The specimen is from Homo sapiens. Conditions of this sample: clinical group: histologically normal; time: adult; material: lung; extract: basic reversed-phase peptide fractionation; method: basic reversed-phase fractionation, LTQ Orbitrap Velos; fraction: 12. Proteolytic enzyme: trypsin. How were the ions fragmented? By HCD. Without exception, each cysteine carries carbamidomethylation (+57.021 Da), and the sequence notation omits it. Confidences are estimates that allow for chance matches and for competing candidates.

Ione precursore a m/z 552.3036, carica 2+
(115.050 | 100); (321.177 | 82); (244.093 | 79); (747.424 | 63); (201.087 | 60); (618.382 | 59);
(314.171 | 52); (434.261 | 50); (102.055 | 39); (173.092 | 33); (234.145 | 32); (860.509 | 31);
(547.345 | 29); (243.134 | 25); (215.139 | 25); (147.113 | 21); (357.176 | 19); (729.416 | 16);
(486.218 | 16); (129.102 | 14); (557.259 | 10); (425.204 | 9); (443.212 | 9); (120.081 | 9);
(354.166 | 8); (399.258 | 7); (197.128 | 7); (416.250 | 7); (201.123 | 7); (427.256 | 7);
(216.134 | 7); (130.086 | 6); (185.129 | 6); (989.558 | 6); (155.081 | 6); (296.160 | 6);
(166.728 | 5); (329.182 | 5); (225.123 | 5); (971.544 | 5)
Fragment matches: y1 147.11; y2 234.15; y3 321.18; y4 434.26; y5 547.35; y6 618.38; y7 747.42; y8 860.51; y9 989.56; b1 115.05; b2 244.09; b3 357.18; b4 486.22; b5 557.26; y1-H2O 129.10; y1-NH3 130.09; y2-H2O 216.13; y4-H2O 416.25; y7-H2O 729.42; y9-H2O 971.54; a3 329.18; EA-CO internal 173.09; AL internal 185.13; EA internal 201.09; LS internal 201.12; EL-CO internal 215.14; EL-H2O internal 225.12; EL internal 243.13; LEA-H2O internal 296.16; LEA internal 314.17; LEAL internal 427.26; ELEA internal 443.21; immonium E 102.06
Proposed peptides:
  [Carbamyl]-AELEALLSSK	secure
PTMs: carbamylation on the N-terminus; Elemental formula: C47H82N12O18; Calculated monoisotopic mass: 1102.5870 Da; Error: +5.1 ppm; Source protein: Myosin-14 (MYH14, Q7Z406); Measured neutral mass: 1102.593 Da